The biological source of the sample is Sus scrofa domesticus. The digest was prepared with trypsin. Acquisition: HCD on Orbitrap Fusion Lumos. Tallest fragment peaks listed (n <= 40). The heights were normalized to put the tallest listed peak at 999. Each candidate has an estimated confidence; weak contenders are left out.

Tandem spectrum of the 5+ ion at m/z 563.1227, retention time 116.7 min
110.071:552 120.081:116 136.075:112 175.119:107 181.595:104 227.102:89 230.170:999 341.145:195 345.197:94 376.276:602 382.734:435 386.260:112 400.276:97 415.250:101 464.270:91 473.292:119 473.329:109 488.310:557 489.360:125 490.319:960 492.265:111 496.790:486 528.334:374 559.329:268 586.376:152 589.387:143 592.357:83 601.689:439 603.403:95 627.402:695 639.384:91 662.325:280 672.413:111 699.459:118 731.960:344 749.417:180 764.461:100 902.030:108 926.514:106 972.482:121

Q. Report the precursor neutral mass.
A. Evaluating 5 × (m/z − 1.00728) gives 2810.577 Da.

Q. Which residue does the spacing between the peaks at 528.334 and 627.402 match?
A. Observed 99.068, residue mass 99.068, matched to valine (V).

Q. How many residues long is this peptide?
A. 18 residues long.

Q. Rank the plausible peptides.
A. (+229.16)-QGIVHLDLK(+229.16)PENIM(+15.99)C(+57.02)VNK(+229.16) (confidence 99%)

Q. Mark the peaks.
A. imm H = 110.071 | PE internal = 227.102 | intact tag = 230.170 | PEN internal = 341.145 | y1 = 376.276 | b5++ = 382.734 | b2 = 415.250 | y2-NH3 = 473.292 | b9+++ = 488.310 | y2 = 490.319 | b7++ = 496.790 | b3 = 528.334 | DLK(+229.16) internal = 586.376 | y3 = 589.387 | b12+++ = 601.689 | b4 = 627.402 | b13+++ = 639.384 | LDLK(+229.16) internal = 699.459 | b9++ = 731.960 | y4 = 749.417 | b5 = 764.461 | b12++ = 902.030

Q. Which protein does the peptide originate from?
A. Myosin light chain kinase, smooth muscle (A0A8D1CAG3), residues 1662 to 1679; it is shared, with other genes numbering 33.